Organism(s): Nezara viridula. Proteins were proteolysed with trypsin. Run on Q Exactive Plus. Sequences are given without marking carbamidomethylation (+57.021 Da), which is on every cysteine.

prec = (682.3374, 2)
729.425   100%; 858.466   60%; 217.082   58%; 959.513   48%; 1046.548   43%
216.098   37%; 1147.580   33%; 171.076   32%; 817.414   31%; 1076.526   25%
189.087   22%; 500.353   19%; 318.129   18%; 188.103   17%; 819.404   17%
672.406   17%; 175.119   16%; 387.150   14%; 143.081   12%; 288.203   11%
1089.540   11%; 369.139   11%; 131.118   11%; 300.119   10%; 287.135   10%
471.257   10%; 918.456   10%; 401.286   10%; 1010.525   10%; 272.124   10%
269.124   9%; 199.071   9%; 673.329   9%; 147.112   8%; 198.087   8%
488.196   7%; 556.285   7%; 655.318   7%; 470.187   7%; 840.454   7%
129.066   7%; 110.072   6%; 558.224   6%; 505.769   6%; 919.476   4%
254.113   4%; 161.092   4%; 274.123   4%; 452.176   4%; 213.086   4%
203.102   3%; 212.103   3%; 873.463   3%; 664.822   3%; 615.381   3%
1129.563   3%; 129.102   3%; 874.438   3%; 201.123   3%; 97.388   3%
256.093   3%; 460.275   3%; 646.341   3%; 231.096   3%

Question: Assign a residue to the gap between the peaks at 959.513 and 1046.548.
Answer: The gap is 87.035, which matches serine (S), residue mass 87.032.

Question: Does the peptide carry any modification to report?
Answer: No, nothing to report.

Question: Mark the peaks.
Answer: 175.119 y1, 189.087 a2, 199.071 b2-H2O, 203.102 int TE-CO, 213.086 int TE-H2O, 217.082 b2, 231.096 int TE, 272.124 int GDV, 288.203 y2, 300.119 b3-H2O, 318.129 b3, 387.150 b4-H2O, 401.286 y3, 471.257 y9-H2O++, 488.196 b5-H2O, 500.353 y4, 615.381 y5, 672.406 y6, 673.329 parent-H2O++, 729.425 y7, 840.454 y8-H2O, 858.466 y8, 959.513 y9, 1046.548 y10

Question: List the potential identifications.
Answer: TDTSTEGGDVILR
Posterior probability: 0.99

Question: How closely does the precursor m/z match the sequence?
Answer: The theoretical m/z is 682.3386, which gives an error of -1.8 ppm.

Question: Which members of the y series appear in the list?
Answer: y1, y2, y3, y4, y5, y6, y7, y8, y9 and y10.